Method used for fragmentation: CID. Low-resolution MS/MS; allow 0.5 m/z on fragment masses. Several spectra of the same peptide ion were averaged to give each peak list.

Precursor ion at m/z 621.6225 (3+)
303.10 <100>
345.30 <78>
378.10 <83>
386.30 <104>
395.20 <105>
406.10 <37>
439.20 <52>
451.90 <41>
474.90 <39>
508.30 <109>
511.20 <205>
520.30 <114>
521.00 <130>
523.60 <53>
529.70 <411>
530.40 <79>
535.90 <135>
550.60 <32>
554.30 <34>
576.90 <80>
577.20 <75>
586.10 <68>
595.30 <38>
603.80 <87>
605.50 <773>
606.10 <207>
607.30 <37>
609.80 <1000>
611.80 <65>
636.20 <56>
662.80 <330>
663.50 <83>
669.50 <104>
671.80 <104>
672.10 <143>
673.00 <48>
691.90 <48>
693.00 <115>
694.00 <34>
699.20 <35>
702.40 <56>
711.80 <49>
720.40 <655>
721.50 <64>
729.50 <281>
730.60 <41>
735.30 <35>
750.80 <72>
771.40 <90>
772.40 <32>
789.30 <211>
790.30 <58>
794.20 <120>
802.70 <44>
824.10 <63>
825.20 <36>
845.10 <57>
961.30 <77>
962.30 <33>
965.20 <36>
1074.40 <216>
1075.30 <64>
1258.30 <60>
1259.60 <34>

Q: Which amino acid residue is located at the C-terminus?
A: Arginine, symbol R.

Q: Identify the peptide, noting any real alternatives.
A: Q(pyro)FFDDGMHLPSPYGIR, probability 99%

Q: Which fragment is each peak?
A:
345.30 y3
508.30 y4
605.50 y5
303.10 y5²⁺
789.30 y7
395.20 y7²⁺
451.90 y8²⁺
520.30 y9²⁺
672.10 y12²⁺
729.50 y13²⁺
535.90 y14³⁺
406.10 b3
521.00 b4
636.20 b5
693.00 b6
824.10 b7
961.30 b8
1074.40 b9
845.10 b15²⁺
771.40 y7-H2O
511.20 y9-H2O²⁺
662.80 y12-H2O²⁺
720.40 y13-H2O²⁺
669.50 b12-H2O²⁺
378.10 a3
529.70 y14-H2O³⁺ or b9-NH3²⁺
694.00 b6 M+1
790.30 y7 M+1
825.20 b7 M+1
962.30 b8 M+1
1075.30 b9 M+1

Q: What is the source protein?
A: Aerobic glycerol-3-phosphate dehydrogenase (glpD, P13035), residues 212 to 227.

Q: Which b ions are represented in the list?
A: b3, b4, b5, b6, b7, b8, b9 and b15.

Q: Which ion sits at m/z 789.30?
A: The signal at m/z 789.30 is annotated y7: the last 7 residues (PSPYGIR), charge 1+.